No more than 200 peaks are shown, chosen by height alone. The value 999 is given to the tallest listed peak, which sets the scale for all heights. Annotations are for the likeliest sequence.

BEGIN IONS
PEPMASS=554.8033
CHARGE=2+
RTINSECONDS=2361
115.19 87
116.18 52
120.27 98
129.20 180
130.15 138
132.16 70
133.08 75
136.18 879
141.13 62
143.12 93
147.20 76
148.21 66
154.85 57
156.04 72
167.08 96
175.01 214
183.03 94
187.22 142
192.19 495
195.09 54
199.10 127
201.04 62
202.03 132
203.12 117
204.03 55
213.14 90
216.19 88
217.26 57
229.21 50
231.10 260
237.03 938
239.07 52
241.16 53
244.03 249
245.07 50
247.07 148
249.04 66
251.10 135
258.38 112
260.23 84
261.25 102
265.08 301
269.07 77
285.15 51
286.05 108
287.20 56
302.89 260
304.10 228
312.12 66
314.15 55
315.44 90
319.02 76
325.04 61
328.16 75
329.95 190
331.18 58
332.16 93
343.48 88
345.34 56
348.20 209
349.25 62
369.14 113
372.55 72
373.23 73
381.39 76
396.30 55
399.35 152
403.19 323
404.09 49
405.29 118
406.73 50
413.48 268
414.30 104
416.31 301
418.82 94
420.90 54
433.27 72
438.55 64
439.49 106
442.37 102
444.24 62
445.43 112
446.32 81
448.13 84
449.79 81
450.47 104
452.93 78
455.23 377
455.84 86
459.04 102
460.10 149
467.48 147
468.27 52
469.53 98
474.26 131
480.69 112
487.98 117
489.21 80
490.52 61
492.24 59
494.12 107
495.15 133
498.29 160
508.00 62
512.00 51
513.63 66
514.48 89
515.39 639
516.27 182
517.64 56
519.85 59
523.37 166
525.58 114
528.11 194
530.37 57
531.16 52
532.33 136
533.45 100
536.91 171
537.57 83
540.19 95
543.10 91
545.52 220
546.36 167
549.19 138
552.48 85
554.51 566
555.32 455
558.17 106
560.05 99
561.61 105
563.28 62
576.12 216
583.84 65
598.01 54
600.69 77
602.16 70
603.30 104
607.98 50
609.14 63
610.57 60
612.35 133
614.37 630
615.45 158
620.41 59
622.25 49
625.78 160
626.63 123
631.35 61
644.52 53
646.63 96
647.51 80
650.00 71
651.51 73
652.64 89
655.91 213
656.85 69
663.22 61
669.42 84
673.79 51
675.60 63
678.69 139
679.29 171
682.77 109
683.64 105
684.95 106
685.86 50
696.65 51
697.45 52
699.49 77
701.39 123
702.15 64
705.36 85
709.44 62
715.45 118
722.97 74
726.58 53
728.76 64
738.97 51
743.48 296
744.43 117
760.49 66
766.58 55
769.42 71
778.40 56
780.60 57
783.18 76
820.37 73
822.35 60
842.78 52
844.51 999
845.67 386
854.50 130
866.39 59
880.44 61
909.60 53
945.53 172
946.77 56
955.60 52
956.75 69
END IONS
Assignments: 175.01 is y1 +R, 416.31 is y3 +LQ, 515.39 is y4 +V, 614.37 is y5 +V, 743.48 is y6 +E, 844.51 is y7 +T, 945.53 is y8 +T, 265.08 is b2 +YT, 495.15 is b4 +TE, 285.15 is y2-H2O, 498.29 is y4-NH3, 247.07 is b2-H2O, 348.20 is b3-H2O, 237.03 is a2, 516.27 is y4 iso1, 615.45 is y5 iso1, 744.43 is y6 iso1, 845.67 is y7 iso1
Likeliest peptide: YTTEVVLQR
Estimated probability: 0.99
Alternatives: none
Modified residues: none; Theoretical neutral mass: 1107.5924 Da; Explained intensity: 24%; Cleavages seen: 7 of 8; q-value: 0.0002; Residues whose order the peaks leave open: L7-Q8

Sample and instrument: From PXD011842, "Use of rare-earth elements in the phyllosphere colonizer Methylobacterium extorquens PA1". Derived from Methylorubrum extorquens PA1. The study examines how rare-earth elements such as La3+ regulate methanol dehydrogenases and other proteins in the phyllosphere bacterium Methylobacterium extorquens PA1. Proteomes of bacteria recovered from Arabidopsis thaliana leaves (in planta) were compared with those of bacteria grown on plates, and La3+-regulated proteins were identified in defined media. Conditions of this sample: strain: PA1; material: bacterial cells; setting: in planta (Arabidopsis thaliana phyllosphere). The proteins were cleaved with trypsin. Setup: Orbitrap Fusion, HCD. MS2 resolution: low (0.5 m/z tolerance).